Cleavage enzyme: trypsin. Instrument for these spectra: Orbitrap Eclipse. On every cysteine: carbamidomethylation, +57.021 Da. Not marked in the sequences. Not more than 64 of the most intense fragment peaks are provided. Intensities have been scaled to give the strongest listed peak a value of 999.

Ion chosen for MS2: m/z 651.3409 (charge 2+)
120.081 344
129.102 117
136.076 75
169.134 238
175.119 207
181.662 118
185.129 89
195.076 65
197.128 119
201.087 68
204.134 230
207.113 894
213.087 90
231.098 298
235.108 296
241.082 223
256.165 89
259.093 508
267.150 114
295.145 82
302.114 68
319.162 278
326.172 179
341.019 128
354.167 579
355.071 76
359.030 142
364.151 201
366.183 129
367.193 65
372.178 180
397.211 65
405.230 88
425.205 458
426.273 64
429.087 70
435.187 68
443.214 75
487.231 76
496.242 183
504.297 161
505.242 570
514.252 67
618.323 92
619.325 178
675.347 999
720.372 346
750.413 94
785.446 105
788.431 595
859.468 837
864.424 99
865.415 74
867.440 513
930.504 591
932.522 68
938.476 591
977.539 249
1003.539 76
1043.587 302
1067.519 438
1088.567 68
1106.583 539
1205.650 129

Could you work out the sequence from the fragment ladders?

The precursor at m/z 651.3409, charge 2+, has a neutral mass of 1300.667 Da.

y series, read from the C-terminus, starting from water plus a proton (19.018):
y2 204.134: +185.116 = a gap consistent with G + K
y3 319.162: +115.028 = D
y4 505.242: +186.080 = W
y5 618.323: +113.081 = L/I
y6 675.347: +57.024 = G
y7 788.431: +113.084 = L/I
y8 859.468: +71.037 = A
y9 930.504: +71.036 = A
y10 1043.587: +113.083 = L/I
Difference between MH+ and the last y ion: 258.09 = a mass that would fit E + E

With a proton (1.007) as the starting point, the b ladder from the N-terminus reads:
b2 259.093: +258.086 = a mass that would fit E + E
b3 372.178: +113.085 = L/I
b4 443.214: +71.036 = A
b5 514.252: +71.038 = A

Together the steps give {258.086}LAALGLWD{185.116}, with each open stretch written as its mass. Mass does not tell L from I, so L stands for either.

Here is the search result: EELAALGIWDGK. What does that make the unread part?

258.086 = EE (calculated 258.085)
185.116 = GK (calculated 185.116)
Calculated mass 1300.666 Da; observed 1300.667 Da.

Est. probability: 99%
Fragment assignments:
y6: 675.347
y8: 859.468
y7: 788.431
y9: 930.504
b3-H2O: 354.167
y4: 505.242
b2: 259.093
b4-H2O: 425.205
y10: 1043.587
a2: 231.098
y3: 319.162
y2: 204.134
b2-H2O: 241.082
b5-H2O: 496.242
b3: 372.178
y1-H2O: 129.102
y5: 618.323
internal LAA: 256.165
internal LA: 185.129
y4-H2O: 487.231
b4: 443.214
internal WD: 302.114
b5: 514.252
Further peaks fit a co-eluting peptide: SFEAFTDVVMR [z=2] - y1 175.119, b2 235.108, b3 364.151, y3 405.230, b4 435.187, y4 504.297, y5 619.325, y6 720.372, y7 867.440, y8 938.476, y9 1067.519